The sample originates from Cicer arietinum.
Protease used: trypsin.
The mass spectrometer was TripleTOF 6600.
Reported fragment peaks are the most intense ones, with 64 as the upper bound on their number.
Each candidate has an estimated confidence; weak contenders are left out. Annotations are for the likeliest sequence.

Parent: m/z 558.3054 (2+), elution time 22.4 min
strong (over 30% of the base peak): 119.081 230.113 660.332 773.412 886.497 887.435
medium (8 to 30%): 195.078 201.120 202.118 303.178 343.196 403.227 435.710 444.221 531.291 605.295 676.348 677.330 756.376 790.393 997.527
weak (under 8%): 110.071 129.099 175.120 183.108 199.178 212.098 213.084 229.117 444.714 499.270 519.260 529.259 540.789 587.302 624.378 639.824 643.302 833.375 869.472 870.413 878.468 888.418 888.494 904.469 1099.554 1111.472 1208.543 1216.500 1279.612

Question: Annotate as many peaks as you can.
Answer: {"y1": 175.120, "y2": 303.178, "y4": 531.291, "y5": 660.332, "y6": 773.412, "y7": 886.497, "b2": 230.113, "b3": 343.196, "y5-NH3": 643.302, "y6-NH3": 756.376, "y7-NH3": 869.472, "y8-NH3": 997.527, "y8-NH3²⁺": 499.270, "b2-NH3": 213.084, "a2": 202.118, "internal EV": 229.117}

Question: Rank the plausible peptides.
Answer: TQILEVEQR
Confidence: near certain
Could also be: none in contention

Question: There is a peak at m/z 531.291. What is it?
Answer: m/z 531.291 = y4; the last 4 residues (VEQR), charge 1+.